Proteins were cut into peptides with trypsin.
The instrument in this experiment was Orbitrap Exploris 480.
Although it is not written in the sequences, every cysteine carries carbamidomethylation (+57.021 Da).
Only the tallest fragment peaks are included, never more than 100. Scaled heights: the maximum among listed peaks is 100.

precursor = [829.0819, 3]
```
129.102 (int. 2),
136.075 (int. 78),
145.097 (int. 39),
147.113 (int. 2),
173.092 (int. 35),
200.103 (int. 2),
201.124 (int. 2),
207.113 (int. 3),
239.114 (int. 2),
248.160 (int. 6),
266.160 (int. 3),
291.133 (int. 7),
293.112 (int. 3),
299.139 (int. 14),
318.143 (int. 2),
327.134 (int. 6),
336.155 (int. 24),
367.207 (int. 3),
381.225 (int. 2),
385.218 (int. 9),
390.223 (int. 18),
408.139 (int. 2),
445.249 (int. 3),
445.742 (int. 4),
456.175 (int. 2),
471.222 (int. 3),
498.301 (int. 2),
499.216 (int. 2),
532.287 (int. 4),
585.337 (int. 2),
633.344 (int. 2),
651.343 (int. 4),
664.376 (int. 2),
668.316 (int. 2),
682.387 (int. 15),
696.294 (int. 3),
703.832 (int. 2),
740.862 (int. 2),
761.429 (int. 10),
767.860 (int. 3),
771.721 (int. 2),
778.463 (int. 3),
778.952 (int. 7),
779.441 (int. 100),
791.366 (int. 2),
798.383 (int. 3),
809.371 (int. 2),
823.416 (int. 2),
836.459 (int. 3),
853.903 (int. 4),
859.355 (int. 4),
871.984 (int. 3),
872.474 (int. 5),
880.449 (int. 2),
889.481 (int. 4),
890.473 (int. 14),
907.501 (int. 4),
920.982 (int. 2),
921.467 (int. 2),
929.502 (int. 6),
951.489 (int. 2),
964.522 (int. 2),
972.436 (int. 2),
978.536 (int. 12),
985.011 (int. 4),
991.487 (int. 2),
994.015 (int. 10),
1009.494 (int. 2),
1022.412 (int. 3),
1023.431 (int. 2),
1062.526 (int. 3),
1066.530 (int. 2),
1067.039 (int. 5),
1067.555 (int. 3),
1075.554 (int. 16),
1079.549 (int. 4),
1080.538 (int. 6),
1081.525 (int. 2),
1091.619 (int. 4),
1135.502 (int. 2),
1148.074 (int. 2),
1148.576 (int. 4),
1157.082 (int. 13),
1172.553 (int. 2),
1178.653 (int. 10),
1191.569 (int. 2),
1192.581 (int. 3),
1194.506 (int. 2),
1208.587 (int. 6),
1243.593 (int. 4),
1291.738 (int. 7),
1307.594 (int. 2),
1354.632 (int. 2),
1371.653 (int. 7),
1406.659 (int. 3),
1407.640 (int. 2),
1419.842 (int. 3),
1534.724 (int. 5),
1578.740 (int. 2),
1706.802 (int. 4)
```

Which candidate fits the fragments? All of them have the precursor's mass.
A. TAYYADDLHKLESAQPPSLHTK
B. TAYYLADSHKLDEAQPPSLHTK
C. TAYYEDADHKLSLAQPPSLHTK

C; TAYYEDADHKLSLAQPPSLHTK. Matched b and y ions: 20 for A, 20 for B and 29 for C.

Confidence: 0.99
Assigned peaks: 129.102 y1-H2O | 136.075 imm Y | 145.097 a2 | 147.113 y1 | 173.092 b2 | 200.103 int AQ | 201.124 int LS | 239.114 int HT | 248.160 y2 | 266.160 int HK | 293.112 int YE | 299.139 int YY-CO | 318.143 b3-H2O | 327.134 int YY | 336.155 b3 | 367.207 y3-H2O | 385.218 y3 | 390.223 y7^2 | 408.139 int YED | 445.249 y8-H2O^2 | 445.742 y8-NH3^2 | 456.175 int YYE | 471.222 a4 | 498.301 y4 | 499.216 b4 | 532.287 int PPSLH | 585.337 y5 | 664.376 y6-H2O | 682.387 y6 | 761.429 y7-H2O | 771.721 y20^3 | 778.952 y14^2 | 779.441 y7 | 823.416 prec-NH3^3 | 836.459 y15^2 | 853.903 b15^2 | 871.984 y16^2 | 889.481 y8-H2O | 890.473 y8-NH3 | 907.501 y8 | 920.982 y17-NH3^2 | 929.502 y17^2 | 978.536 y9 | 985.011 y18-H2O^2 | 994.015 y18^2 | 1066.530 y19-H2O^2 | 1067.039 y19-NH3^2 | 1075.554 y19^2 | 1091.619 y10 | 1148.074 y20-H2O^2 | 1148.576 y20-NH3^2 | 1157.082 y20^2 | 1178.653 y11 | 1194.506 b10 | 1291.738 y12 | 1307.594 b11 | 1419.842 y13 | 1578.740 b14 | 1706.802 b15